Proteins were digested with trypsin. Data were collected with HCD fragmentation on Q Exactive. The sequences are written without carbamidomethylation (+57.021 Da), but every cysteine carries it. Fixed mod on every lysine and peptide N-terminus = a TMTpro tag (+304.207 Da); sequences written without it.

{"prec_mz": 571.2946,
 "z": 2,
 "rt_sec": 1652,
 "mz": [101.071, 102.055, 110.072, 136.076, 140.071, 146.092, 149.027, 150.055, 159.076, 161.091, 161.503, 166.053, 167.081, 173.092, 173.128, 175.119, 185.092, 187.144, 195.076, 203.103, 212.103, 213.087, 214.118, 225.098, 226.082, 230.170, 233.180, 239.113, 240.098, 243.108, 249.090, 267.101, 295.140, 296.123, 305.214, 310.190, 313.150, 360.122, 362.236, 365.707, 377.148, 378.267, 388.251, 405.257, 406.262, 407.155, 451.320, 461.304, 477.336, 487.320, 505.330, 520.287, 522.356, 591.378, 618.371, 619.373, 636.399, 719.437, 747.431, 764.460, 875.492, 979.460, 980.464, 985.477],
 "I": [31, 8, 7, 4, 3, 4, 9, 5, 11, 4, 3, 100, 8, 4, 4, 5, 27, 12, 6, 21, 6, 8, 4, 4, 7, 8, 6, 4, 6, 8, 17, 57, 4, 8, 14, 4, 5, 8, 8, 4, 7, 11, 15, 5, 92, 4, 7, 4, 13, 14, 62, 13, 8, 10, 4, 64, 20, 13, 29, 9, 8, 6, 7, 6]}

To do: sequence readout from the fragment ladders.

Given a precursor m/z of 571.2946 and a charge of 2+, the neutral mass equals 1140.575 Da.

b series read N-terminus first; origin at a proton (1.007):
b1 406.262: +405.255 = T with the terminal +304.21
b2 505.330: +99.068 = V
b3 619.373: +114.043 = N
b4 747.431: +128.058 = Q
b5 875.492: +128.061 = Q
Final b -> MH+ less water: 248.08 = a mass that would fit M(+15.99) + T

The steps fix TVNQQ[gap 248.08], where a mass stands for residues that they leave open.

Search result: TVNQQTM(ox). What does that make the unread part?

- TM(ox): calculated 248.083, observed 248.08
Peptide mass: 1140.577 Da (calculated).

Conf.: confident
Fragment annotation: 101.071: imm Q | 102.055: y1-CH4SO | 166.053: y1 | 203.103: y2-CH4SO | 214.118: int. VN | 243.108: int. NQ | 249.090: y2-H2O | 267.101: y2 | 305.214: intact tag | 377.148: y3-H2O | 378.267: a1 | 406.262: b1 | 477.336: a2 | 487.320: b2-H2O | 505.330: b2 | 591.378: a3 | 619.373: b3 | 719.437: a4 | 747.431: b4 | 875.492: b5